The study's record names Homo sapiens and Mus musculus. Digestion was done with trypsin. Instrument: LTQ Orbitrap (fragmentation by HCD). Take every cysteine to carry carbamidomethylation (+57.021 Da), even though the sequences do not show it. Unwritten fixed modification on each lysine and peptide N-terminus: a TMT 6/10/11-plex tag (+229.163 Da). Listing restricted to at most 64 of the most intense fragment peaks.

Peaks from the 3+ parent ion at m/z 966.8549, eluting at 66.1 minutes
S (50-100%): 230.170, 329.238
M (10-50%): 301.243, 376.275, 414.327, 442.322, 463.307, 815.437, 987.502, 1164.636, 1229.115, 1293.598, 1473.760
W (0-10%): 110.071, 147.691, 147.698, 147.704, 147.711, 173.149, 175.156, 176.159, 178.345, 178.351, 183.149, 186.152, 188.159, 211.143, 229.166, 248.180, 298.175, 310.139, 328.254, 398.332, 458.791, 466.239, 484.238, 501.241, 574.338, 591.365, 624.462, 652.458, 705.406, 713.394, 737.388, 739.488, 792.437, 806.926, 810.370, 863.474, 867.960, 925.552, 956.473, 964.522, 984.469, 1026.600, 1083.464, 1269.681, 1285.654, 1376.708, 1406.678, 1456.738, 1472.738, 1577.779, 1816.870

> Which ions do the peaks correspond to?
int(LP-CO) = 183.149, int(LP) = 211.143, cleaved tag = 230.170, int(PLS) = 298.175, a1 = 301.243, int(PPD) = 310.139, b1 = 329.238, y1 = 376.275, a2 = 414.327, b2 = 442.322, y2 = 463.307, int(DRPP) = 466.239, int(PLSAD) = 484.238, y3-NH3 = 574.338, y3 = 591.365, a4 = 624.462, b4 = 652.458, y4 = 705.406, b12^2+ = 713.394, y12^2+ = 737.388, b5 = 739.488, y5 = 792.437, y13-NH3^2+ = 806.926, y13^2+ = 815.437, y6 = 863.474, b15^2+ = 867.960, b7 = 925.552, y7 = 964.522, y17^2+ = 987.502, b8 = 1026.600, y9 = 1164.636, y22^2+ = 1229.115, b11 = 1269.681, y23^2+ = 1285.654, y11 = 1376.708, y12-NH3 = 1456.738, y12 = 1473.760

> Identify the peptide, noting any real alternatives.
{"VLPLSADTAGDRPPDSLTASNQSK": 0.99}

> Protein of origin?
Cysteine protease ATG4A (ATG4A, Q8WYN0, Homo sapiens), residues 188 to 211.

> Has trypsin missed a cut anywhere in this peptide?
No missed cleavages.

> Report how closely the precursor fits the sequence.
That is an error of -2.5 ppm, since the calculated m/z is 966.8573.